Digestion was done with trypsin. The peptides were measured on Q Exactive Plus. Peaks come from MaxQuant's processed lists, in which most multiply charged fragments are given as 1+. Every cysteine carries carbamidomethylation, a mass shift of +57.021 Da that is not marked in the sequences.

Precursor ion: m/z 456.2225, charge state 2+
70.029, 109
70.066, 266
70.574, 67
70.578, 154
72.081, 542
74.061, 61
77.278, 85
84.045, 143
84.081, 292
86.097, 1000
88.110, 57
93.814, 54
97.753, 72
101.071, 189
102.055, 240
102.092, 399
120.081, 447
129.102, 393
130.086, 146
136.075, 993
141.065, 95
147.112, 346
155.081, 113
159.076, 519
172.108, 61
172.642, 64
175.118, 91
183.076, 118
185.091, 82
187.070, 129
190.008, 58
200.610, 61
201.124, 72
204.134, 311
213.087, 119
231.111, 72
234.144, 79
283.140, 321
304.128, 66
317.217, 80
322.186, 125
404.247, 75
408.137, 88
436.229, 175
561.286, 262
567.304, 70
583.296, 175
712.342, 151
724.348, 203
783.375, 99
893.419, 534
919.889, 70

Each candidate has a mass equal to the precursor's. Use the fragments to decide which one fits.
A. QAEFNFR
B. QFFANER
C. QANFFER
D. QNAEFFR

Answer: A, QAEFNFR. Matched b and y ions by option: 6 for A, 2 for B, 3 for C and 3 for D.

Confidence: 0.99
Explained peaks: 175.118 = y1 | 322.186 = y2 | 436.229 = y3 | 583.296 = y4 | 712.342 = y5 | 783.375 = y6 | 183.076 = b2-NH3 | 101.071 = a1 | 172.108 = a2 | 84.045 = imm E-H2O | 102.055 = imm E | 120.081 = imm F